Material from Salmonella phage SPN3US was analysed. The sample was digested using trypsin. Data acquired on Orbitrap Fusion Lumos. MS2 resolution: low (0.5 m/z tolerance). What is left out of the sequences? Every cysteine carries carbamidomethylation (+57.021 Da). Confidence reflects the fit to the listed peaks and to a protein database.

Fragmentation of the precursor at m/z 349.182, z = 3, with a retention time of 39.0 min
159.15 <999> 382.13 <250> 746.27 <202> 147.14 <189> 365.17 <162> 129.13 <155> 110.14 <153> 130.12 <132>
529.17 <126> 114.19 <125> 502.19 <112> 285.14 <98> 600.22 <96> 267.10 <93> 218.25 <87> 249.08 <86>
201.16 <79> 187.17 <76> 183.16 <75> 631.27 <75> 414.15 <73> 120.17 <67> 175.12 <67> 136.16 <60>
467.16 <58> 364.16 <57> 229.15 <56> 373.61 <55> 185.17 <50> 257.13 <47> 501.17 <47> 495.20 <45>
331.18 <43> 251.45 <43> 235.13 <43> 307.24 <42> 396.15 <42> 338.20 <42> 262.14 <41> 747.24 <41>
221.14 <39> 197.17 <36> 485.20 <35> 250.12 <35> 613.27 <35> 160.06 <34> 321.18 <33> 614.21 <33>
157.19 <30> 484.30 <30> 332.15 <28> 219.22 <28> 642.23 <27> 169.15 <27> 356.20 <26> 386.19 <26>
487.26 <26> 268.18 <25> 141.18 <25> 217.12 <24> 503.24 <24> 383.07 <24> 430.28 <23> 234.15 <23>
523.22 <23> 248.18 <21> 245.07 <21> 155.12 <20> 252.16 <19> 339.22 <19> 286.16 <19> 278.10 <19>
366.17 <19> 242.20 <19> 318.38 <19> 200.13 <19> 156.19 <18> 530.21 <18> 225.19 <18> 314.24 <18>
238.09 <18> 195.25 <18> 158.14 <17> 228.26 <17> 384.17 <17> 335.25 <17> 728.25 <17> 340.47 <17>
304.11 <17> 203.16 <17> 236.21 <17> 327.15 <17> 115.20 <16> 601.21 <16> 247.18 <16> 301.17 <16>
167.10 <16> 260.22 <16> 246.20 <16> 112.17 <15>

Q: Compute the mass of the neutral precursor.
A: The calculation (m/z − 1.00728) × 3 returns 1044.524 Da.

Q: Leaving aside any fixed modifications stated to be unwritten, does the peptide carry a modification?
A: No modifications to list.

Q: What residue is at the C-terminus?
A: Lysine [K].

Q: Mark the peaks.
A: 159.15: a2, 746.27: y6, 147.14: y1, 365.17: y3, 129.13: y1-H2O, 110.14: H immonium, 502.19: y4, 218.25: y2, 631.27: y5, 373.61: y6++, 747.24: y6 13C, 503.24: y4 13C, 366.17: y3 13C

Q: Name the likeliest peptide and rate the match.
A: SVLDEHFAK - almost certain

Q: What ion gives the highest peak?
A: Identity of m/z 159.15: a2 - the first 2 residues (SV), charge 1+, minus CO.

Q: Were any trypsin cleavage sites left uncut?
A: It has none.

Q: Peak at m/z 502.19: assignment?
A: The peak at m/z 502.19 is y4: the last 4 residues (HFAK), charge 1+.